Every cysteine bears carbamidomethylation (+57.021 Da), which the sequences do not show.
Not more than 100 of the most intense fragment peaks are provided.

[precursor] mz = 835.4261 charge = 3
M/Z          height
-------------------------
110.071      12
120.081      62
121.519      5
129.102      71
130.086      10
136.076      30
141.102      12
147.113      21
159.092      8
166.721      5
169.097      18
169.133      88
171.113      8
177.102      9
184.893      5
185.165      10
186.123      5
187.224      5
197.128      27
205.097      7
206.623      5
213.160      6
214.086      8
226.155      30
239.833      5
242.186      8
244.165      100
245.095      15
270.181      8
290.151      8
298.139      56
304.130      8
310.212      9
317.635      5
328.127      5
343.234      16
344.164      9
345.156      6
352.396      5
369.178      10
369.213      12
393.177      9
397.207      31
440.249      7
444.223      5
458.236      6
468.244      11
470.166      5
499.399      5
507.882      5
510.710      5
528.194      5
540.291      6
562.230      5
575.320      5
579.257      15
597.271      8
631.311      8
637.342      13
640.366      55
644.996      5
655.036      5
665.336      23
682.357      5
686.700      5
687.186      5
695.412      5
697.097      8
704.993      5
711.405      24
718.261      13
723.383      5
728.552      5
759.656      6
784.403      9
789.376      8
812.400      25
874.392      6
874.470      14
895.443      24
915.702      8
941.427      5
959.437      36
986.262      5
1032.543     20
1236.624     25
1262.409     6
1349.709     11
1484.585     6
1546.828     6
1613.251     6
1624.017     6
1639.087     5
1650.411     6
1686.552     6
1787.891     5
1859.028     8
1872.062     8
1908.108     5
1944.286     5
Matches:
1) KLNDGHFM(+15.99)PVLGFGTYAPAEVPK, very high, 99%
PTMs: oxidation on M8; Precursor error: -0.2 ppm; Share of listed intensity explained: 57%; Bonds covered: 13 of 22
Assignments:
244.165  y2
129.102  y1-H2O
120.081  immonium F
298.139  int PAE
640.366  y6
959.437  b8
397.207  int PAEV
226.155  y2-H2O
136.076  immonium Y
812.400  b7
1236.624  y12
895.443  b8-CH4SO
711.405  y7
665.336  b6
147.113  y1
1032.543  y10
343.234  y3
874.470  y8
637.342  a6
110.071  immonium H
1349.709  y13
130.086  y1-NH3
369.178  int APAE
310.212  int PVL
344.164  int M(+15.99)PV
393.177  int GTYA
242.186  b2
270.181  int VLG
941.427  b8-H2O

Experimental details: This one is from Homo sapiens. Sample details: clinical group: histologically normal; time: adult; material: liver; extract: basic reversed-phase peptide fractionation; method: basic reversed-phase fractionation, LTQ Orbitrap Elite; fraction: 04. Fragmentation | HCD.